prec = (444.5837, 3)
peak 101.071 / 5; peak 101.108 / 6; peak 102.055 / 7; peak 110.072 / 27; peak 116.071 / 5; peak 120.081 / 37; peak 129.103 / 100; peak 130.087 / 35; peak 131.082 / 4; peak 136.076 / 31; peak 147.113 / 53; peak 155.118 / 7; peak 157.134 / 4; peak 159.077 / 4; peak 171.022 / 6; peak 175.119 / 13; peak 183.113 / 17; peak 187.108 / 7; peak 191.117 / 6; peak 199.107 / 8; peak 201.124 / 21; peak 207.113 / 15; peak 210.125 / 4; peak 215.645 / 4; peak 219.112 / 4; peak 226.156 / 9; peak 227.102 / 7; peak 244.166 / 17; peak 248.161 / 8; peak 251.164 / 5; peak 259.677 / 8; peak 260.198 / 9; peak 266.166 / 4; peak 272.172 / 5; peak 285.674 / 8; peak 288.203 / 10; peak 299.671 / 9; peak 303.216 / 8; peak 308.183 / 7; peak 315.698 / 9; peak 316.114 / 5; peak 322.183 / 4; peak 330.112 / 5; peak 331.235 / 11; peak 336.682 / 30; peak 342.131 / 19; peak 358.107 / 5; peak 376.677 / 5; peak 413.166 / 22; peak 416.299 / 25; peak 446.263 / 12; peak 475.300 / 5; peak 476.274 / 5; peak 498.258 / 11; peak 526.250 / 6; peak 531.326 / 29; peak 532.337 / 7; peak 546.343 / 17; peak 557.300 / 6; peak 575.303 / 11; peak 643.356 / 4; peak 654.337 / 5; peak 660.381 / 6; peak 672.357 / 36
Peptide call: KKAFANPEDALK (firm)
Mods: none; Molecular formula: C60H98N16O18; Theoretical neutral mass: 1330.7245 Da; Intensity explained: 56%; From protein: Prostaglandin E synthase (Ptges, Q9JM51); Taxon: Mus musculus; Observed mass: 1330.729 Da; Stretches of unproven order: A3-F4
Annotation:
y1	147.113
y2	260.198
y3	331.235
y4	446.263
y5	575.303
y6	672.357
y6++	336.682
b2++	129.103
b4	475.300
b5	546.343
b6	660.381
y1-NH3	130.087
y5-H2O	557.300
y6-H2O	654.337
b6-NH3	643.356
b6-NH3++	322.183
a1	101.108
int AF-CO	191.117
int PE-CO	199.107
int AF	219.112
int PE	227.102
int EDA	316.114
int PED	342.131
int PEDA	413.166
int PEDAL	526.250
imm. E	102.055
imm. F	120.081

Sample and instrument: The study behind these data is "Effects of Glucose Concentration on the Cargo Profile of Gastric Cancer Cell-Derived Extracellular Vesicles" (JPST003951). The sample was sourced from Mus musculus. Sample details: strain: GAN-KP gastric cancer cells; material: extracellular vesicles from conditioned medium. Enzyme used for proteolysis: trypsin. The experiment used Q Exactive as its mass spectrometer.